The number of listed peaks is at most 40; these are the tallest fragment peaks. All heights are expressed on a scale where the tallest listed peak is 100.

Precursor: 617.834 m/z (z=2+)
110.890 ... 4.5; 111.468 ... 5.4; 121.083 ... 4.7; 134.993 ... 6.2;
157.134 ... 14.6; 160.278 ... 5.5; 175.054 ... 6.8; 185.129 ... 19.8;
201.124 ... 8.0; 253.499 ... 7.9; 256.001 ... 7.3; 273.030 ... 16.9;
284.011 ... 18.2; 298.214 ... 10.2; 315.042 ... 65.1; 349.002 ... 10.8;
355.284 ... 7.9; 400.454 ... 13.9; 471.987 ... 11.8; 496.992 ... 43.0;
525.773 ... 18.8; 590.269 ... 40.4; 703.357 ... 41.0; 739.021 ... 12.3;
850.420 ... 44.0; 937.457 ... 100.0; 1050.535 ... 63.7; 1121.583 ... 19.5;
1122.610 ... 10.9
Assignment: IAISFLNWDR
Estimated confidence: secure
Next best: -
Mods: none
Molecular formula: C58H87N15O15
Calculated mass: 1233.6506 Da
Share of listed intensity explained: 59%
Bonds covered: 6 of 9
From protein: C-type lectin domain family 3 member A (CLEC3A, O75596)
Organism: Homo sapiens
Residues the ladder does not order: N7-R10
Peak assignments: 157.134: a2 | 185.129: b2 | 201.124: int IS | 298.214: b3 | 525.773: y8^2+ | 590.269: y4 | 703.357: y5 | 850.420: y6 | 937.457: y7 | 1050.535: y8 | 1121.583: y9

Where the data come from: Biological source: Homo sapiens. How were the ions fragmented? By HCD.